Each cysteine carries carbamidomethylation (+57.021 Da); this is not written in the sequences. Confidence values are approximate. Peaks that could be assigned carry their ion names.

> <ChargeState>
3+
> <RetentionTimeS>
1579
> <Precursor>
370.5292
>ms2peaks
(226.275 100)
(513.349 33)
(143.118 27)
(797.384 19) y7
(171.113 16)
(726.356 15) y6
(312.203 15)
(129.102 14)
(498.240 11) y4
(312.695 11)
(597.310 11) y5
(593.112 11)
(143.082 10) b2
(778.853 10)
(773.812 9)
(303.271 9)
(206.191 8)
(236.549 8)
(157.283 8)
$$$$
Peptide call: AAAVAEVEGHR (very high, 99%)
Molecular formula: C46H76N16O16 | Calculated monoisotopic mass: 1108.5625 Da | Precursor mass error: +2.9 ppm | Bonds covered: 5 of 10 | Order taken from the database: A3-V4, E8-R11

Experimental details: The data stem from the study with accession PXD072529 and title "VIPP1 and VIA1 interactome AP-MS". Species listed for the study: Synechocystis sp. PCC 6803 and Chlamydomonas reinhardtii. The sample: extract: co-immunoprecipitation eluate, in-gel trypsin digest. Digestion protease: trypsin. Fragmentation: HCD.